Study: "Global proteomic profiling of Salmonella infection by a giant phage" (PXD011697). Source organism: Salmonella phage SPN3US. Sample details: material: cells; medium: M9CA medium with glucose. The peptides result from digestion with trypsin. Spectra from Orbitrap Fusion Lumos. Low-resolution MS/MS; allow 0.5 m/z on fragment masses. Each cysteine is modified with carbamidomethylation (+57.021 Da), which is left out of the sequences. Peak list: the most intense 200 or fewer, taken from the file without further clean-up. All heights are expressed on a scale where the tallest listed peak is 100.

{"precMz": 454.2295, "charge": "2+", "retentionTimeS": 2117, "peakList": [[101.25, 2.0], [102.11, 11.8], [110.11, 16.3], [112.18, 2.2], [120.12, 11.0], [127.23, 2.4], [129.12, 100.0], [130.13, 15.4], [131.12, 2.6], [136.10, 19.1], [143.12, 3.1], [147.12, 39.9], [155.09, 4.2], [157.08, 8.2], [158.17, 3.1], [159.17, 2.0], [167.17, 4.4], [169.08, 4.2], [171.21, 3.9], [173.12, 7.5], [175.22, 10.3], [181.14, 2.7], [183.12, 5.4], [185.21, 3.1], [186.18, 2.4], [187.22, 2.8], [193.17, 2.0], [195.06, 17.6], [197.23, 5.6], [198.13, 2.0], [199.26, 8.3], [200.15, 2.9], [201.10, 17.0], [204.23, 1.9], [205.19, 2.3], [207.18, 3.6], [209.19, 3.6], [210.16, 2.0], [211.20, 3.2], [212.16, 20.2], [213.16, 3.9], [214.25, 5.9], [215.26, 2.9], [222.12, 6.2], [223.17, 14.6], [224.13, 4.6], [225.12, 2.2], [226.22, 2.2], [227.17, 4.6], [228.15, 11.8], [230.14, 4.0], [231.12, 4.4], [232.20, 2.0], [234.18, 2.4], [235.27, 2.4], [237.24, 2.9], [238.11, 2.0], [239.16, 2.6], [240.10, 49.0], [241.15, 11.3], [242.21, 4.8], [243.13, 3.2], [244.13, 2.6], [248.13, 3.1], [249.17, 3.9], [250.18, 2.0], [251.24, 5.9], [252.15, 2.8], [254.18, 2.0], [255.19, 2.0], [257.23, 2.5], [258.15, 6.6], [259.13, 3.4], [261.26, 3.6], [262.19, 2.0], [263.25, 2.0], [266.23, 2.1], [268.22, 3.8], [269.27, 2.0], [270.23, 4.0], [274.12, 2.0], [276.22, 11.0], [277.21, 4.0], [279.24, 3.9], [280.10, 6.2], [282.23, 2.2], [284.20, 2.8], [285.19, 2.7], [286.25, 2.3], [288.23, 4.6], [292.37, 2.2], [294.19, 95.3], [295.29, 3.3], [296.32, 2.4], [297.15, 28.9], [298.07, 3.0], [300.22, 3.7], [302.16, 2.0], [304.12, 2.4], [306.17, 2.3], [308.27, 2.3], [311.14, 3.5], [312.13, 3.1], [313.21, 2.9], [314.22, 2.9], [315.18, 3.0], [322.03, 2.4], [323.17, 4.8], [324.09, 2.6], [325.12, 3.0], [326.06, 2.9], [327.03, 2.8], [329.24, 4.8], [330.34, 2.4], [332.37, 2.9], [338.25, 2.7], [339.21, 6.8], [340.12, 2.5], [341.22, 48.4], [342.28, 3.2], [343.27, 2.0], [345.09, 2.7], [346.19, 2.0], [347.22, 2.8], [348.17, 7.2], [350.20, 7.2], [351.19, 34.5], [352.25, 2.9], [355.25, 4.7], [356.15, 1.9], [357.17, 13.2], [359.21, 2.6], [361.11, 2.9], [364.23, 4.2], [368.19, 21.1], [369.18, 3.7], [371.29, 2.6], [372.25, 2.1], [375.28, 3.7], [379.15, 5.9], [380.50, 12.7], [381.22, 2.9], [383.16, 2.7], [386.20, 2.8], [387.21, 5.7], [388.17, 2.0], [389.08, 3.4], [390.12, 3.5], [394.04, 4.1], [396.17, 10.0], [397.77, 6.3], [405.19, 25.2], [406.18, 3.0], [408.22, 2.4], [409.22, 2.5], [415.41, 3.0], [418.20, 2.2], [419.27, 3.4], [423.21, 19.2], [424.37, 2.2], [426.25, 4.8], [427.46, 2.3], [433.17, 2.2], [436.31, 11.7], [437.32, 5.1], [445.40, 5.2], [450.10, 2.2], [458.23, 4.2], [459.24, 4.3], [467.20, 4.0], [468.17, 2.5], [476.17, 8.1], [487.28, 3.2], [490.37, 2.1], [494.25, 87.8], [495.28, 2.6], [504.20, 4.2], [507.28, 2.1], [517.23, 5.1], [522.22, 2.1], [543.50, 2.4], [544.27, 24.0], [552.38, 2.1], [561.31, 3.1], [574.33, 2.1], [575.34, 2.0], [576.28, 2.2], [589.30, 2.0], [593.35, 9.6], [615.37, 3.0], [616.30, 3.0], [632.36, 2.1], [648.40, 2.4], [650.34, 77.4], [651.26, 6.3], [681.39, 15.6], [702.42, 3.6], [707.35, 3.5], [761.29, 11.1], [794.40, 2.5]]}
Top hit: EQGVAEFK
Match confidence: 0.99
PTMs: none; Precursor error: -0.3 ppm; Matched intensity: 41%; Bonds covered: 6 of 7; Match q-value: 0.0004; Precursor neutral mass: 906.444 Da; Order not shown by the fragments: E1-Q2
Annotated peaks:
- y1, 147.12
- y2, 294.19
- y3, 423.21
- y4, 494.25
- y5, 593.35
- y6, 650.34
- b2, 258.15
- b7, 761.29
- y1-H2O, 129.12
- y2-H2O, 276.22
- y3-H2O, 405.19
- b2-H2O, 240.10
- b3-H2O, 297.15
- b4-H2O, 396.17
- a1, 102.11
- a2, 230.14
- Imm-F, 120.12
- y3 isotope, 424.37
- y4 isotope, 495.28
- y6 isotope, 651.26